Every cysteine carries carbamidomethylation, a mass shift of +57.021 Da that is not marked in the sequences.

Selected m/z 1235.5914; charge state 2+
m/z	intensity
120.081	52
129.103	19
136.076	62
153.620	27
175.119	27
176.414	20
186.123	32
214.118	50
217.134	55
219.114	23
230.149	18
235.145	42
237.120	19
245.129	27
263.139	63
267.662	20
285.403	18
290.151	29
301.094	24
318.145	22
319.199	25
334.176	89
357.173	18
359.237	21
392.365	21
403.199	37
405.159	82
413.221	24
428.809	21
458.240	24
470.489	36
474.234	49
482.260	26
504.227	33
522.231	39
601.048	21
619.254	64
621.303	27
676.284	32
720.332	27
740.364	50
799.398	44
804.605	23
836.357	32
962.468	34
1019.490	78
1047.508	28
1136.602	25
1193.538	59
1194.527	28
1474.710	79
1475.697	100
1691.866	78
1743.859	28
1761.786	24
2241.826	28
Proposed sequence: YVDFASAGLDPAIMGYGPYYATK
P(correct): 90%
Other candidates: none
Modifications: none; Calculated mass: 2469.1562 Da; Mass error: +4.9 ppm; Matched intensity: 25%; Bonds covered: 6 of 22; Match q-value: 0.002; Neutral mass: 2469.168 Da; Order not fixed by the main ion series: Y1-V2, D3-M14, G17-Y19, A21-K23
Fragment annotation: 120.081: immonium F; 129.103: y(1)-H2O; 136.076: immonium Y; 230.149: y(2)-H2O; 235.145: a(2); 245.129: b(2)-H2O; 263.139: b(2); 318.145: int YGP; 319.199: y(3); 413.221: int PAIM; 482.260: y(4); 799.398: y(7); 962.468: y(8); 1019.490: y(9)

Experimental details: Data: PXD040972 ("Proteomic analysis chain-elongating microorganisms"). The sample: organism: Clostridium kluyveri-dominated enrichment culture; material: cell pellet; medium: mineral medium. Proteolysis: trypsin. Acquisition details: instrument Q Exactive, fragmentation HCD.